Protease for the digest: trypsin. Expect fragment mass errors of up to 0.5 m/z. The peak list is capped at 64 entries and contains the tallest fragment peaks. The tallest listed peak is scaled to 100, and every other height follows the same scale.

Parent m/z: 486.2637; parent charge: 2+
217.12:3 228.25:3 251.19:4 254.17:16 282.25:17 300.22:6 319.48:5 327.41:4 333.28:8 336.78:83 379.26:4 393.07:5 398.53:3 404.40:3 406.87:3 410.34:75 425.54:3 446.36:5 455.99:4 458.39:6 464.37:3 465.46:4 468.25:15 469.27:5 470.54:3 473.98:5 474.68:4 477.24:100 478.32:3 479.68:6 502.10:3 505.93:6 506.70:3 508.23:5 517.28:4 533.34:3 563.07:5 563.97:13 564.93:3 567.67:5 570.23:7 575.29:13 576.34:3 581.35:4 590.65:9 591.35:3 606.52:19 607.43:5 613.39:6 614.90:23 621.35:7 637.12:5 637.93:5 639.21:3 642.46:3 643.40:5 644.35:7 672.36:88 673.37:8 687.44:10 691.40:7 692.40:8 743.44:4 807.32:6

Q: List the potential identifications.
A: EGIPELWK
Match confidence: near certain, 99%

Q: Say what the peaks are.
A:
mz,ion
333.28,y(2)
446.36,y(3)
575.29,y(4)
672.36,y(5)
336.78,y(5)^2
300.22,b(3)
639.21,b(6)
282.25,b(3)-18
379.26,b(4)-18
508.23,b(5)-18
621.35,b(6)-18
477.24,precursor-18^2
576.34,y(4) 13C
673.37,y(5) 13C

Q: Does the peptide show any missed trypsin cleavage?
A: No site was missed.